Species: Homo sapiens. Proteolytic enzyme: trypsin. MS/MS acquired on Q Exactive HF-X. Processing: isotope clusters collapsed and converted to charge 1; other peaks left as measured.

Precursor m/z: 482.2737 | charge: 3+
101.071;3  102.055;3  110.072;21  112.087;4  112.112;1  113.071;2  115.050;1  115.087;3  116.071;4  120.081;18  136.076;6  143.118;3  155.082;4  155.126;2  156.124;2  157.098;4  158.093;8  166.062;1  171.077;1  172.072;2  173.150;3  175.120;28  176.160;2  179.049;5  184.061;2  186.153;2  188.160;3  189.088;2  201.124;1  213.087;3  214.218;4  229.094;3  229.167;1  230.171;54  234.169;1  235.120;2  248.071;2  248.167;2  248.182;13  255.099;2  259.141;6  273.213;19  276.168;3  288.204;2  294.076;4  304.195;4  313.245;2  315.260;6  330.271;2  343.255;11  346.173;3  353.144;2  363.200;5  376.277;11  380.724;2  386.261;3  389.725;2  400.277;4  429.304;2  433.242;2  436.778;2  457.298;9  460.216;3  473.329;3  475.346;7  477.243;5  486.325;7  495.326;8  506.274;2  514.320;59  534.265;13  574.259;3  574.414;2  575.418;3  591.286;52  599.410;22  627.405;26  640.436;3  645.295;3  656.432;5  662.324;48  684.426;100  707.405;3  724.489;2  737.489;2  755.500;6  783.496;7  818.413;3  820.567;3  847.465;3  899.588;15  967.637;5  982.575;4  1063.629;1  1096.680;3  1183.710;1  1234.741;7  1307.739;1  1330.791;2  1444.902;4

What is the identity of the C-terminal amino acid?
It is arginine (R).

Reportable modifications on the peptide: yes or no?
Yes - a TMT 6/10/11-plex tag on the N-terminus.

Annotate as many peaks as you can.
immonium R-NH3 at 112.09; internal-GG at 115.05; internal-GV at 157.10; y1-NH3 at 158.09; internal-ST-H2O at 171.08; internal-GN at 172.07; y1 at 175.12; internal-ST at 189.09; internal-GGN at 229.09; cleaved tag at 230.17; y2-NH3 at 259.14; y2 at 276.17; a1 at 315.26; b1 at 343.26; y3-NH3 at 346.17; y3 at 363.20; b2 at 400.28; a3 at 429.30; b3 at 457.30; y4-NH3 at 460.22; y4 at 477.24; a4 at 486.33; b4 at 514.32; y5 at 534.27; y6-NH3 at 574.26; y6 at 591.29; a5 at 599.41; b5 at 627.41; y7-NH3 at 645.30; a6 at 656.43; y7 at 662.32; b6 at 684.43; a7 at 755.50; b7 at 783.50; y9 at 818.41

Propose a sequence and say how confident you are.
[+229.1629]-LGGGLGVAGGNSTR
Match confidence: high, 99%
Other candidates: none in contention

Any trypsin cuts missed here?
Missed cleavages: none.